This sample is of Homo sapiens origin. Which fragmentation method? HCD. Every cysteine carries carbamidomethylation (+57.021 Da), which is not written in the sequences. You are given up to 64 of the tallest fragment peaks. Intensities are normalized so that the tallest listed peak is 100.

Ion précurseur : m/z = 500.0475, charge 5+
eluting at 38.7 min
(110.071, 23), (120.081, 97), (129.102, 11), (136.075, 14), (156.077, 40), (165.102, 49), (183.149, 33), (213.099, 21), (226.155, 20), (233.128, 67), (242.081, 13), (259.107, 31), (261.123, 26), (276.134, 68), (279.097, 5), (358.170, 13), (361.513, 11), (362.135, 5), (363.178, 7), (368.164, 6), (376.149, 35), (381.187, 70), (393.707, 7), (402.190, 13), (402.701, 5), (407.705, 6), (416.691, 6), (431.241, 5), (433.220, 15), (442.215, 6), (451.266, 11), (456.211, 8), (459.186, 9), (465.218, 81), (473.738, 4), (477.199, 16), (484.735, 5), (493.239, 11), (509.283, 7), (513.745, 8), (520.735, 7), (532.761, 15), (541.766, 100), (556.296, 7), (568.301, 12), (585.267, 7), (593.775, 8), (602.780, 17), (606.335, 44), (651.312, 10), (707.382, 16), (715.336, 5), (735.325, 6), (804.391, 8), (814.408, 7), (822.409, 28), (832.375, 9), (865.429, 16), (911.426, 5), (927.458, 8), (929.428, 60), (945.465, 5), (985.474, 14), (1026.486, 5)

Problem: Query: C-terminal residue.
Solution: Histidine, written H.

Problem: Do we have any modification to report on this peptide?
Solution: Yes: oxidation on M8.

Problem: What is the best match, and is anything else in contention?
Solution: FQPPHVHM(+15.99)VDPIPYDTPKPAGH
Est. probability: 99%

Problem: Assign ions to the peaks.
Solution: 156.077 y1+ | 213.099 y2+ | 381.187 y4+ | 509.283 y5+ | 606.335 y6+ | 707.382 y7+ | 822.409 y8+ | 985.474 y9+ | 493.239 y9++ | 541.766 y10++ | 361.513 y10+++ | 945.465 y17++ | 276.134 b2+ | 602.780 b10++ | 402.190 b10+++ | 651.312 b11++ | 363.178 y4-H2O+ | 804.391 y8-H2O+ | 402.701 y8-H2O++ | 532.761 y10-H2O++ | 259.107 b2-NH3+ | 593.775 b10-H2O++ | 226.155 internal PK | 233.128 internal PY-CO | 261.123 internal PY | 279.097 internal YD | 362.135 internal M(+15.99)VD | 376.149 internal PYD | 431.241 internal PPHV | 451.266 internal PKPAG | 477.199 internal PYDT | 568.301 internal PPHVH | 715.336 internal PPHVHM(+15.99) | 110.071 immonium H | 120.081 immonium F | 136.075 immonium Y